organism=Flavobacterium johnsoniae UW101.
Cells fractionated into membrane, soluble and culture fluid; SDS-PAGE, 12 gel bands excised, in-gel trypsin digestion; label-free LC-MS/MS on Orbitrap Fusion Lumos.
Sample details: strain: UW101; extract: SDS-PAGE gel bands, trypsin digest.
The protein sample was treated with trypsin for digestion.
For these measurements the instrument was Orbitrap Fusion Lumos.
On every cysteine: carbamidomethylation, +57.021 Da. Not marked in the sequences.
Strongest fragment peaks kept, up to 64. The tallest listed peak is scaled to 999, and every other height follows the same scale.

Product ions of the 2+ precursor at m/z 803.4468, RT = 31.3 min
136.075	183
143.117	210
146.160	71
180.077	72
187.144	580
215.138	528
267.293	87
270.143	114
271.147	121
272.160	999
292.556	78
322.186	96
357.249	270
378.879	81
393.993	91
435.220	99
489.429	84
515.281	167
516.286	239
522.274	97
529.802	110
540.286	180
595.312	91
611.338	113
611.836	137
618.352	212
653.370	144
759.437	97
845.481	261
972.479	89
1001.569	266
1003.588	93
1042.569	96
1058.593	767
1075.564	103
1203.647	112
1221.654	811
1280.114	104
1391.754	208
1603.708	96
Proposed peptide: TLGIYGGVNINTQKK [99%]
Molecular formula: C71H120N20O22 | Theoretical neutral mass: 1604.8886 Da | Matched intensity: 63% | Bonds covered: 8 of 14 | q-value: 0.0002 | Protein: DEAD/DEAH box helicase domain protein (Fjoh_2452, A5FH33) | Location: 102-116 | Organism: Flavobacterium johnsoniae | Neutral mass: 1604.879 Da | Order not shown by the fragments: T1-L2, G7-V8, N9-I10, N11-T12, Q13-K15
Annotated peaks: 618.352 y5, 845.481 y7, 1001.569 y9, 1058.593 y10, 529.802 y10^2, 1221.654 y11, 611.338 y11^2, 1391.754 y13, 215.138 b2, 272.160 b3, 1203.647 b12, 187.144 a2, 136.075 imm(Y), 611.836 y11^2+i